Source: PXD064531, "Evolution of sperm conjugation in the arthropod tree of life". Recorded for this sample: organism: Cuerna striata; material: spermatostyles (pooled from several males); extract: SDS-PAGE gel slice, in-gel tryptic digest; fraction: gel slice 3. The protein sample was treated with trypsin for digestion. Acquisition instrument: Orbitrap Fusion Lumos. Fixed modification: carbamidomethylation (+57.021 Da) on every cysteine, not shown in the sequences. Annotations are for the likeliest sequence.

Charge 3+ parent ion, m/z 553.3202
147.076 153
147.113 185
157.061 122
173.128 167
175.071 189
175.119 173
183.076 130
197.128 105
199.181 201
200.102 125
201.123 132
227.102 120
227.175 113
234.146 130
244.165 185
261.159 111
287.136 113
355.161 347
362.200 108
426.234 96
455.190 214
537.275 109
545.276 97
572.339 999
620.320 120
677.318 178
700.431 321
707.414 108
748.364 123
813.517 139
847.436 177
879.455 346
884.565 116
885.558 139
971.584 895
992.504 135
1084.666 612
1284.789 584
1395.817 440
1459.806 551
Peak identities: 147.113 (y1 +K); 234.146 (y2 +S); 362.200 (y4 +GA); 572.339 (y6 +PI); 700.431 (y7 +K); 813.517 (y8 +I); 884.565 (y9 +A); 971.584 (y10 +S); 1084.666 (y11 +L); 1284.789 (y13 +SL); 175.071 (b2 +SS); 1395.817 (y14-NH3); 157.061 (b2-H2O); 147.076 (a2); 173.128 (internal SL-CO); 199.181 (internal LL-CO); 200.102 (internal AQ); 201.123 (internal SL); 227.175 (internal LL); 287.136 (internal SAQ); 426.234 (internal PIGAS)
ID: SSAQSLLSAIKPIGASK
Est. probability: 99%
Molecular formula: C72H128N20O24
Precursor mass error: -1.4 ppm
Share of listed intensity explained: 63%
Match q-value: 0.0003
Cleavage: one end was not made by the enzyme
Order taken from the database: A3-Q4, S5-L6, P12-I13, G14-A15